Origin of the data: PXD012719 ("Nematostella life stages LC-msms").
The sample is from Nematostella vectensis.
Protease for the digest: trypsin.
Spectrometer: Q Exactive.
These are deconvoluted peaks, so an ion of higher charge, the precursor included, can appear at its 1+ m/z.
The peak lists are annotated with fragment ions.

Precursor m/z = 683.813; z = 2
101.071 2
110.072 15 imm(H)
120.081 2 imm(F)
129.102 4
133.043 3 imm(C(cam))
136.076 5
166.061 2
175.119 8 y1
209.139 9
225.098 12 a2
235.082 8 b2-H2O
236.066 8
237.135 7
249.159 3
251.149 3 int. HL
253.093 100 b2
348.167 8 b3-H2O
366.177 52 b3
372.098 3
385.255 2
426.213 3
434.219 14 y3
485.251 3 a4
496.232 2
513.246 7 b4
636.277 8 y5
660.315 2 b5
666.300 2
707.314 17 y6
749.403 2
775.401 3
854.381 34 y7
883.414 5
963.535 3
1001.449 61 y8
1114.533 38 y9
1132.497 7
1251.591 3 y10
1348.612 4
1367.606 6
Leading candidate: DHLFFASDC(+57.02)VR, confident, 99%
Share of listed intensity explained: 83%
Backbone bonds with an ion: 8 of 10
Protein: Uncharacterized protein (NEMVEDRAFT_v1g243534, A7S8C3)
Protein positions: 131-141
Protein's organism: Nematostella vectensis
Measured neutral mass: 1365.611 Da